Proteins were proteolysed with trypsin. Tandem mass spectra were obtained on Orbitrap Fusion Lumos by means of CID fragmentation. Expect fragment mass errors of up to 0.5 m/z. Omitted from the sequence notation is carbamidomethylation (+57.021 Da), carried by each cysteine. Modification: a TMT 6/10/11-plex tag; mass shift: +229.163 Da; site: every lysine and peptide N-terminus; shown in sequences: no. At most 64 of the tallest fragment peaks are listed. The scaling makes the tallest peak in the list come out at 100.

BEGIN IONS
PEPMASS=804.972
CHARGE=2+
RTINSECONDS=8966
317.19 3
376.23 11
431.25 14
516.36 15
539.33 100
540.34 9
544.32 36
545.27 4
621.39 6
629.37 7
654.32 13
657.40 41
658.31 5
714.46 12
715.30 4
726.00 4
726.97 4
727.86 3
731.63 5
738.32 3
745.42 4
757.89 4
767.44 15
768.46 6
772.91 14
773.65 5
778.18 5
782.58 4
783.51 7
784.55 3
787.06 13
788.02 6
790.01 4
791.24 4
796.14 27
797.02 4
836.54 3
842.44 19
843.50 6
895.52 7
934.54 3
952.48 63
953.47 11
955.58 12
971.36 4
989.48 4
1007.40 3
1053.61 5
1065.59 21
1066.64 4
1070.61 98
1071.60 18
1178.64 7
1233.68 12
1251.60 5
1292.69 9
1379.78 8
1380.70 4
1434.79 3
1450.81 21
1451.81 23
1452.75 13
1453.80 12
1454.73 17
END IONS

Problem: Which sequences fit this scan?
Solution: SNLIGQLDYK
Estimated confidence: 0.99

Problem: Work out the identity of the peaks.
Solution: {"y1 +K": 376.23, "y2 +Y": 539.33, "y3 +D": 654.32, "y4 +L": 767.44, "y5 +Q": 895.52, "y6 +G": 952.48, "y7 +I": 1065.59, "y8 +L": 1178.64, "y9 +N": 1292.69, "b1 +S": 317.19, "b2 +N": 431.25, "b3 +L": 544.32, "b4 +I": 657.40, "b5 +G": 714.46, "b6 +Q": 842.44, "b7 +L": 955.58, "b8 +D": 1070.61, "b9 +Y": 1233.68, "y6-H2O": 934.54, "b8-NH3": 1053.61, "a3": 516.36, "a4": 629.37, "parent-H2O 2+": 796.14, "y2 13C": 540.34, "b3 13C": 545.27, "b4 13C": 658.31, "b5 13C": 715.30, "y4 13C": 768.46, "b6 13C": 843.50, "y6 13C": 953.47, "y7 13C": 1066.64, "b8 13C": 1071.60}

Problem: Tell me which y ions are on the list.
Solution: y1, y2, y3, y4, y5, y6, y7, y8 and y9.